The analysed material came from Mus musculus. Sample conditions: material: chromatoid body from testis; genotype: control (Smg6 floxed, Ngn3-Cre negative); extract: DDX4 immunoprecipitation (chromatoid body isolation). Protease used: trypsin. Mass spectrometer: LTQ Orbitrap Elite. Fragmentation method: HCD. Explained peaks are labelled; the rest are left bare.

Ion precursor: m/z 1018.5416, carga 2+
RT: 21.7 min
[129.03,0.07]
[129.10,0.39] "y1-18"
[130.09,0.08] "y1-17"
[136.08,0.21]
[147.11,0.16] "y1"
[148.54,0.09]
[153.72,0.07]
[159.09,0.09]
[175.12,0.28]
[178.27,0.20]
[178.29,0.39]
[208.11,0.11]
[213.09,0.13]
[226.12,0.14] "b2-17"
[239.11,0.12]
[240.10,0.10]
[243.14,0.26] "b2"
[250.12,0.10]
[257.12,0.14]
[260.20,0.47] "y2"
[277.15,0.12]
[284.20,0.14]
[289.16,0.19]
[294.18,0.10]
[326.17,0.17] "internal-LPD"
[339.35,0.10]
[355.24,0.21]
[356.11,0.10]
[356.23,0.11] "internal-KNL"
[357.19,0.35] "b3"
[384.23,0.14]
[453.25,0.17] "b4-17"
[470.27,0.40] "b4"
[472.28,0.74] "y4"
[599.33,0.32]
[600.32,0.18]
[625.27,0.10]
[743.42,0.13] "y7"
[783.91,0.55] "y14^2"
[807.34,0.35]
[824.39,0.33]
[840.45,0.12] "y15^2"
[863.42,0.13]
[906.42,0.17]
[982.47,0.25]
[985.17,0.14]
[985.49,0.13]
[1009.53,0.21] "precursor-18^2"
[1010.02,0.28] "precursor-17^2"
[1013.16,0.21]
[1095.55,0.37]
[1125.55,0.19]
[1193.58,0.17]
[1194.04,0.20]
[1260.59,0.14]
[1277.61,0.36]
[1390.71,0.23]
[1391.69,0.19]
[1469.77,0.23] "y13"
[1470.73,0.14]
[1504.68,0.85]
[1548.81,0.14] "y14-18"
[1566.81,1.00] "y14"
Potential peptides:
  NKNLPPQEQMISALPDIK (high, 90%)
PTMs: none
Formula: C89H150N24O28S
Monoisotopic mass: 2035.0772 Da
Explained intensity: 42%
Backbone bonds with an ion: 8 of 17
Protein: Protein phosphatase 1G (Ppm1g, Q61074)
Protein's organism: Mus musculus
Stretches of unproven order: N1-K2, P6-I11, S12-L14, P15-D16